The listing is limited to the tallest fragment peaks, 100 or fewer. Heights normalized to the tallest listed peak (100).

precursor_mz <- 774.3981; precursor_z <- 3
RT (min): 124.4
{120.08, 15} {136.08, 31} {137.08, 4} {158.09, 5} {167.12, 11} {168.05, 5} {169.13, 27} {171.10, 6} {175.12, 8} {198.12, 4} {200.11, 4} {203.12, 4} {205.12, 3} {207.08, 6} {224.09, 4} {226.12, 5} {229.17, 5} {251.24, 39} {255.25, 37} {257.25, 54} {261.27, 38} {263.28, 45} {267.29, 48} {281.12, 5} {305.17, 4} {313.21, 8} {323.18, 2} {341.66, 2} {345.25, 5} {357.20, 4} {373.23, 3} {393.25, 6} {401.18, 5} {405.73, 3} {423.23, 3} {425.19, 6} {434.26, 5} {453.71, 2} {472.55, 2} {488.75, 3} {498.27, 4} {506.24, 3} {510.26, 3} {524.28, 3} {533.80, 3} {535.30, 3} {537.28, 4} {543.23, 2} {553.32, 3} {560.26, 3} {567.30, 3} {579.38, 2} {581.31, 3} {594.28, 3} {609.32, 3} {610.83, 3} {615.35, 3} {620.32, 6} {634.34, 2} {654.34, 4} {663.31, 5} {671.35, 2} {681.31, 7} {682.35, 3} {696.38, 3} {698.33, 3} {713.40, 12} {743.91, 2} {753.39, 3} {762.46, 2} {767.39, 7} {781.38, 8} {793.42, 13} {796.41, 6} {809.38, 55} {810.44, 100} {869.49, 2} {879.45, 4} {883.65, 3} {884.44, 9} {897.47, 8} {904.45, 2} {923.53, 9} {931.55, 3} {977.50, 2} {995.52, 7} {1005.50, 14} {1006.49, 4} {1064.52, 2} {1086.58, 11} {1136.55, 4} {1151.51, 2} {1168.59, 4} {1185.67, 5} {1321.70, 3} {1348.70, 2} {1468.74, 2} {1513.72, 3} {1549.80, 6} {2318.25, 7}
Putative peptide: (tmtpro)-EC(cam)SQPVMVYIPPQAELR 99%
Modifications: a TMTpro tag on the N-terminus and carbamidomethylation on C2; Chemical formula: C96[13C]7H166N24[15N]2O30S2; Error: -6.7 ppm; Intensity explained: 35%; Bonds covered: 11 of 16; Measured neutral mass: 2320.172 Da; Order taken from the database: P5-V6, P12-L16
Assignments:
136.08: immonium Y
158.09: y1-NH3
175.12: y1
357.20: y6++
405.73: y7++
434.26: b1
535.30: y9-NH3++
594.28: b2
663.31: b3-H2O
681.31: b3
696.38: y6-NH3
713.40: y6
781.38: a4
793.42: y7-NH3
809.38: b4
810.44: y7
923.53: y8
977.50: a6
1005.50: b6
1086.58: y9
1136.55: b7
1185.67: y10

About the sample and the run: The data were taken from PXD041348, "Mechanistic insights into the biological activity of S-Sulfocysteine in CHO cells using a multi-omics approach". Sampled organism(s): Cricetulus griseus. The sample: run type: fraction series; strain: CHO-K1 GS; material: cells; extract: tryptic peptides, high pH reversed-phase fraction; fraction: fraction 2. Digest: trypsin. The experiment used timsTOF Pro as its mass spectrometer.